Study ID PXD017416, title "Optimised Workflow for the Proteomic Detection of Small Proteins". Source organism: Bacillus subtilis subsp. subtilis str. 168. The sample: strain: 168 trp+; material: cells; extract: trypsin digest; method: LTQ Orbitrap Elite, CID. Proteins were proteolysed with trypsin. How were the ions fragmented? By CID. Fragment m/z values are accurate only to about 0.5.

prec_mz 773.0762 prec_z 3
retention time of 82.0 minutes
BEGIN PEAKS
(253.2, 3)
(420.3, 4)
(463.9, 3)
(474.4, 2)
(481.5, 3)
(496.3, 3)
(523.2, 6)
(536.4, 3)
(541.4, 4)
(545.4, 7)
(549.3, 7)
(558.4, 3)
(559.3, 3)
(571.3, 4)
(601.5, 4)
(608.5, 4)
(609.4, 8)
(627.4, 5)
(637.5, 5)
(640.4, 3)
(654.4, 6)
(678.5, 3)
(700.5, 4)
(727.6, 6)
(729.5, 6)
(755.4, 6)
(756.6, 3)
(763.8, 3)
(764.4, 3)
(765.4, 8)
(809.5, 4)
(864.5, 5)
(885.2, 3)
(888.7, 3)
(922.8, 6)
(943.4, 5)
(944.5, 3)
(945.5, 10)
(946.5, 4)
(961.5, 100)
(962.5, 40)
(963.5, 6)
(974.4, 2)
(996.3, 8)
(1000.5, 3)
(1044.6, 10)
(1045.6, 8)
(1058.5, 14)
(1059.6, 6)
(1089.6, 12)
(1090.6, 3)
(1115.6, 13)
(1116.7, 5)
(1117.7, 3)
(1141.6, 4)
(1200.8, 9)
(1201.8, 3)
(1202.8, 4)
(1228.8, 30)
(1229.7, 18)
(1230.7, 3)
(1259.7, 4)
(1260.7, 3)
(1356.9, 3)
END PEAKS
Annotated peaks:
| m/z | ion |
|---|---|
| 420.3 | y4 |
| 474.4 | b3 |
| 545.4 | y10^2 |
| 549.3 | y5 |
| 558.4 | b10^2 |
| 609.4 | y18-18^3 |
| 700.5 | b5 |
| 727.6 | b13^2 |
| 765.4 | y7 |
| 809.5 | y16^2 |
| 864.5 | y8 |
| 885.2 | b16^2 |
| 945.5 | b8 |
| 946.5 | b8 M+1 |
| 961.5 | y9 |
| 962.5 | y9 M+1 |
| 1058.5 | b9 |
| 1059.6 | b9 M+1 |
| 1089.6 | y10 |
| 1090.6 | y10 M+1 |
| 1115.6 | b10 |
| 1116.7 | b10 M+1 |
| 1202.8 | y11 |
| 1228.8 | b11 |
| 1229.7 | b11 M+1 |
| 1259.7 | y12 |
| 1260.7 | y12 M+1 |
| 1356.9 | b12 |
Candidates:
1. [+57.0215]-IRFPETSGIGIKPVSEEGTSR (confidence 65%)
Observed mass: 2316.207 Da